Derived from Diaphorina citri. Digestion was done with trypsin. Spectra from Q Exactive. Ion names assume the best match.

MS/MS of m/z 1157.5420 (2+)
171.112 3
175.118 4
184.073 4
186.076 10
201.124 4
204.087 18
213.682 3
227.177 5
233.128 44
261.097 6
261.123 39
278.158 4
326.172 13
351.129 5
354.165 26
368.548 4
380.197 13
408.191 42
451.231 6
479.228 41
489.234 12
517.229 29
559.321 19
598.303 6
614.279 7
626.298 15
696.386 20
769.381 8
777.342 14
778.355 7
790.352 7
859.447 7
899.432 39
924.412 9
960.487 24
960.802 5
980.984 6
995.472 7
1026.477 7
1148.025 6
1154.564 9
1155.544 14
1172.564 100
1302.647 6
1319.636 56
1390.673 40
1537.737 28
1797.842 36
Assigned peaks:
  233.128 int. YP-CO
  261.123 int. YP
  326.172 a3
  354.165 b3
  408.191 int. PYF
  479.228 int. PYFA
  489.234 a4
  517.229 b4
  559.321 y5
  614.279 b5
  626.298 int. PYFAF
  696.386 y6
  769.381 y13++
  777.342 b6
  859.447 y7
  899.432 y15++
  924.412 b7
  960.487 y8
  1154.564 y10-H2O
  1155.544 y10-NH3
  1172.564 y10
  1319.636 y11
  1390.673 y12
  1537.737 y13
  1797.842 y15
Assignment: (-17.03)-QEIYPYFAFPDTYHGNQLK
Chance of being right: 99%
Runners-up: none
Mass error: -2.1 ppm | Share of listed intensity explained: 82% | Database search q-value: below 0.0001 | Protein: Basement membrane-specific heparan sulfate proteoglycan core protein (LOC103509453, A0A3Q0ITJ2) | Residues: 341-359 | Species: Diaphorina citri